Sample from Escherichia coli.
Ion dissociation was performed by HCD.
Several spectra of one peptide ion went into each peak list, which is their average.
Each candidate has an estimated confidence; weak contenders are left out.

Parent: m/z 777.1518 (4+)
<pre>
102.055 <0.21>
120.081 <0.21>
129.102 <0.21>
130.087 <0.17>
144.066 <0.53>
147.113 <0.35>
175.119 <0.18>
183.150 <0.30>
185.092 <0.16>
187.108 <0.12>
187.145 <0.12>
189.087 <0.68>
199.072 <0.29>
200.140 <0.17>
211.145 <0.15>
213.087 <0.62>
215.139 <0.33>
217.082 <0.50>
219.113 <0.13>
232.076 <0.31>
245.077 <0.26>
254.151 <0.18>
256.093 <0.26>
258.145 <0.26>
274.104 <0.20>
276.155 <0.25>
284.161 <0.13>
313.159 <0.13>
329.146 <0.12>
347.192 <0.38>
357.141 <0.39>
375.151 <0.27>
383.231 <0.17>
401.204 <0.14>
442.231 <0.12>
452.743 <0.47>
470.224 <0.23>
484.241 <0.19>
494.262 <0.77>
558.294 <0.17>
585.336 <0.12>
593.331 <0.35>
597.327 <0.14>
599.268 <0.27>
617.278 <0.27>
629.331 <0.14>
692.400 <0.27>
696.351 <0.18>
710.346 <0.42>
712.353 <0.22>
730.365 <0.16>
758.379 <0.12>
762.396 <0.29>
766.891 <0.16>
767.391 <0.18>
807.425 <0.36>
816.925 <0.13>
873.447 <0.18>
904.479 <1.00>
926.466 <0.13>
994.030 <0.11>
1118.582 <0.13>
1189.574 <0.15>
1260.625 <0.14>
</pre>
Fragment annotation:
  147.11 y1
  276.16 y2
  347.19 y3
  494.26 y4
  593.33 y5
  692.40 y6
  807.43 y7
  904.48 y8
  452.74 y8^2
  1118.58 y10
  217.08 b2
  274.10 b3
  375.15 b4
  617.28 b6
  730.37 b7
  129.10 y1-H2O
  130.09 y1-NH3
  258.15 y2-H2O
  199.07 b2-H2O
  256.09 b3-H2O
  357.14 b4-H2O
  470.22 b5-H2O
  599.27 b6-H2O
  712.35 b7-H2O
  189.09 a2
  183.15 int. PL-CO
  185.09 int. PD-CO
  187.15 int. TI-CO
  211.15 int. PL
  213.09 int. PD
  215.14 int. TI
  219.11 int. FA
  245.08 int. ED
  401.20 int. GTIE
  558.29 int. PDVVF
  629.33 int. PDVVFA
  102.06 imm E
  120.08 imm F
Assignment: DTGTIEIIAPLSGEIVNIEDVPDVVFAEK + a sodium ion in place of a proton (+21.982 Da) (site open)
Est. probability: 99%
Organism: Escherichia coli